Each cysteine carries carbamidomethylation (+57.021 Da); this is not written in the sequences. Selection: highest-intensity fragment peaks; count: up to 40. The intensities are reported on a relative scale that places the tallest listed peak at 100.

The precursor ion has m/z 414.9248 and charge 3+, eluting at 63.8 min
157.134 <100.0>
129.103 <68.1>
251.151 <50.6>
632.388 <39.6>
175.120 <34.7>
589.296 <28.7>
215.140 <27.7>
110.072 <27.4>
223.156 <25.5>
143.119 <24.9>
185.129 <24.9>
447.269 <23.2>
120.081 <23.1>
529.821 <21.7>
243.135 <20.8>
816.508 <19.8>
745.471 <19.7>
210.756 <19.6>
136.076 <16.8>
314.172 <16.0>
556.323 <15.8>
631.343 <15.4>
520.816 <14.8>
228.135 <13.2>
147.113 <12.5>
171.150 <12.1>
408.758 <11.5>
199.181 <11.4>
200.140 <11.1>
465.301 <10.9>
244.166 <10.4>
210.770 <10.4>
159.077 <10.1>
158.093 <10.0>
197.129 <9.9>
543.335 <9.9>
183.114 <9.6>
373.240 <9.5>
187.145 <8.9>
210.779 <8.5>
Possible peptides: {"AIELALGKGSKR": "99%"}
PTMs: none
Elemental formula: C54H99N17O16
Calculated mass: 1241.7456 Da
Mass error: +5.6 ppm
Matched intensity: 47%
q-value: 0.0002
Measured neutral mass: 1241.753 Da
Order not shown by the fragments: A1-I2, G7-K8, G9-K11
Peak labels: 175.120 [y1]; 447.269 [y4]; 632.388 [y6]; 745.471 [y7]; 373.240 [y7^2+]; 816.508 [y8]; 408.758 [y8^2+]; 465.301 [y9^2+]; 529.821 [y10^2+]; 185.129 [b2]; 314.172 [b3]; 158.093 [y1-NH3]; 520.816 [y10-H2O^2+]; 157.134 [a2]; 215.140 [int. IE-CO]; 243.135 [int. IE]

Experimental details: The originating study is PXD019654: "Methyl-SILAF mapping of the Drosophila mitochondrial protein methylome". Origin (species): Drosophila melanogaster. Enzymatic digestion was performed using trypsin. Fragmentation: HCD.